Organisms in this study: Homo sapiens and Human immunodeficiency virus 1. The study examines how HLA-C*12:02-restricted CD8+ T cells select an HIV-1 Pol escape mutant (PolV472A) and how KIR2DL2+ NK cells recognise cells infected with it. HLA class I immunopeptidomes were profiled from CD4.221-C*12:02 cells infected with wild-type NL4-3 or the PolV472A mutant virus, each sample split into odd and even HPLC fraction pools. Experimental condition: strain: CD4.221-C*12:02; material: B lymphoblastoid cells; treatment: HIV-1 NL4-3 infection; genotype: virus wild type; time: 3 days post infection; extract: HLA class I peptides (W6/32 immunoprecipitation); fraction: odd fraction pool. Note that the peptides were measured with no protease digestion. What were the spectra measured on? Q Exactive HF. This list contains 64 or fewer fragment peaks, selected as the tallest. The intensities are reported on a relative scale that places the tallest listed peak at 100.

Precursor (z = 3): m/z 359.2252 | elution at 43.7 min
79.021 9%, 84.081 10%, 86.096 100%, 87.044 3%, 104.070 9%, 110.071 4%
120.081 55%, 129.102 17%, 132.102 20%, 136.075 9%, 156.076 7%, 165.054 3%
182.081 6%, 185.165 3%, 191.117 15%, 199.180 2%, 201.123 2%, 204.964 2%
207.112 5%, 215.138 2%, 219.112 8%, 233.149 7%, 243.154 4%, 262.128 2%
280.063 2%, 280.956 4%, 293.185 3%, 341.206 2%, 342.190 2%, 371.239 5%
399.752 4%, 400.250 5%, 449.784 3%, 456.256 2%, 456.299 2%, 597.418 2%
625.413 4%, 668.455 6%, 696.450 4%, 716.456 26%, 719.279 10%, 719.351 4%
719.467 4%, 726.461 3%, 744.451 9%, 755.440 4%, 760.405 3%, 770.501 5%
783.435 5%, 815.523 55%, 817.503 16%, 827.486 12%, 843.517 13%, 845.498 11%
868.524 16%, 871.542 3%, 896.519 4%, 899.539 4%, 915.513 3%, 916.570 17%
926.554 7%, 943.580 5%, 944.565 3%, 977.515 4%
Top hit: FAKRQLVTL
Assignment confidence: probable
Mods: none; Elemental formula: C50H86N14O12; Calculated mass: 1074.6550 Da; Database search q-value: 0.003
Peak annotations:
79.021 9% none, 84.081 10% immonium K-NH3, 86.096 100% immonium L/I, 87.044 3% none, 104.070 9% none, 110.071 4% none
120.081 55% immonium F, 129.102 17% none, 132.102 20% y1, 136.075 9% none, 156.076 7% none, 165.054 3% none
182.081 6% none, 185.165 3% none, 191.117 15% a2, 199.180 2% none, 201.123 2% internal VT, 204.964 2% none
207.112 5% none, 215.138 2% y2-H2O, 219.112 8% b2, 233.149 7% y2, 243.154 4% b4-H2O²⁺, 262.128 2% none
280.063 2% none, 280.956 4% none, 293.185 3% none, 341.206 2% none, 342.190 2% none, 371.239 5% none
399.752 4% none, 400.250 5% none, 449.784 3% none, 456.256 2% none, 456.299 2% none, 597.418 2% none
625.413 4% none, 668.455 6% none, 696.450 4% none, 716.456 26% a6, 719.279 10% none, 719.351 4% none
719.467 4% none, 726.461 3% none, 744.451 9% b6, 755.440 4% none, 760.405 3% none, 770.501 5% none
783.435 5% none, 815.523 55% a7, 817.503 16% none, 827.486 12% none, 843.517 13% b7, 845.498 11% none
868.524 16% none, 871.542 3% none, 896.519 4% none, 899.539 4% none, 915.513 3% none, 916.570 17% a8
926.554 7% b8-H2O, 943.580 5% none, 944.565 3% b8, 977.515 4% none